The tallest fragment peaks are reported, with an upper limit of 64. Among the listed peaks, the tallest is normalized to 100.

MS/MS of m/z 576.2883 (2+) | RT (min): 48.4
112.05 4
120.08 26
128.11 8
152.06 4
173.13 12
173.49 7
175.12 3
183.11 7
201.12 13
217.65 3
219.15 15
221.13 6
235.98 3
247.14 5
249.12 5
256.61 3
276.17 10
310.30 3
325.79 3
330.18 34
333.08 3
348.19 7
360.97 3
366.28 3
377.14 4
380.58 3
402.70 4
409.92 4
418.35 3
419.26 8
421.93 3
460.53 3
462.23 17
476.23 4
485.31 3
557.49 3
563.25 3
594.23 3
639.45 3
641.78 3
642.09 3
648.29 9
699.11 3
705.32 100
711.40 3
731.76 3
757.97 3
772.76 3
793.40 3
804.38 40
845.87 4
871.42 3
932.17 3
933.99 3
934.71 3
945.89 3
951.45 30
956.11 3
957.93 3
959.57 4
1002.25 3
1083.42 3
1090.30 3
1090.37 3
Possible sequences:
1) VTFVGADGETR - 99%
Elemental formula: C49H78N14O18
Calculated monoisotopic mass: 1150.5619 Da
Mass error: +0.2 ppm
Backbone bonds with an ion: 7 of 10
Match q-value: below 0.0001
Protein match: Ferredoxin (FDX3, Q2HZ24)
Protein positions: 61-71
Species: Chlamydomonas reinhardtii
Measured neutral mass: 1150.562 Da
Peak assignments: imm. F (120.08), a2 (173.13), y1 (175.12), b2-H2O (183.11), b2 (201.12), int(FV-CO) (219.15), int(TF-CO) (221.13), int(FV) (247.14), int(TF) (249.12), y2 (276.17), b3-H2O (330.18), b3 (348.19), y8^2 (402.70), y4 (462.23), y9^2 (476.23), y6 (648.29), y7 (705.32), y8 (804.38), y9 (951.45)

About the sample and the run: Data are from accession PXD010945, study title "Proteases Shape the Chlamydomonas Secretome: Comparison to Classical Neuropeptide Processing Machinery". The sample analysed here came from Chlamydomonas reinhardtii. The sample: material: soluble secretome of mating gametes; extract: SDS-PAGE gel slice, tryptic digest. enzyme=trypsin. The spectra were recorded on Orbitrap Fusion.